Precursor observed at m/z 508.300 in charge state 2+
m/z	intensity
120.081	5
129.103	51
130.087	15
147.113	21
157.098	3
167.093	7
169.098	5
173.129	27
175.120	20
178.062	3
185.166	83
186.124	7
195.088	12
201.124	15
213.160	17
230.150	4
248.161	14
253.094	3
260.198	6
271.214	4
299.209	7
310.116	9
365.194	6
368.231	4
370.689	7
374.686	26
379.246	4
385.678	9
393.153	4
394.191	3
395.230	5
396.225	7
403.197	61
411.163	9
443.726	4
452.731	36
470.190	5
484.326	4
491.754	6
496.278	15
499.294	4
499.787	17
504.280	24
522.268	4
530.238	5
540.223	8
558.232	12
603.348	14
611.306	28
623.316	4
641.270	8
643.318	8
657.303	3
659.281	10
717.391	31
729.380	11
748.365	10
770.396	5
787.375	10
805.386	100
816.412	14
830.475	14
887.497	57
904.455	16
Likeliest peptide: KKPGTSLER
Estimated probability: 65%
Close rivals: none of these, 35%
Neutral mass: 1014.585 Da
Peaks accounted for:
120.081	5	none
129.103	51	none
130.087	15	none
147.113	21	none
157.098	3	none
167.093	7	none
169.098	5	none
173.129	27	none
175.120	20	y1
178.062	3	none
185.166	83	none
186.124	7	none
195.088	12	none
201.124	15	none
213.160	17	none
230.150	4	none
248.161	14	none
253.094	3	none
260.198	6	none
271.214	4	none
299.209	7	none
310.116	9	none
365.194	6	none
368.231	4	none
370.689	7	none
374.686	26	none
379.246	4	none
385.678	9	none
393.153	4	none
394.191	3	none
395.230	5	none
396.225	7	none
403.197	61	none
411.163	9	none
443.726	4	none
452.731	36	none
470.190	5	none
484.326	4	none
491.754	6	none
496.278	15	none
499.294	4	parent-H2O++
499.787	17	parent-NH3++
504.280	24	y4
522.268	4	none
530.238	5	none
540.223	8	none
558.232	12	none
603.348	14	none
611.306	28	none
623.316	4	none
641.270	8	none
643.318	8	none
657.303	3	none
659.281	10	none
717.391	31	none
729.380	11	none
748.365	10	none
770.396	5	none
787.375	10	none
805.386	100	none
816.412	14	none
830.475	14	none
887.497	57	y8
904.455	16	none

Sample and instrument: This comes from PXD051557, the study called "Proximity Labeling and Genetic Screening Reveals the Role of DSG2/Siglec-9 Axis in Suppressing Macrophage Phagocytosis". Sample source (organism): Homo sapiens. The sample: strain: A375 melanoma cell line; material: cells; extract: streptavidin enrichment of biotinylated proteins. The proteins underwent trypsin digestion. MS2 spectra: HCD, acquired on Q Exactive.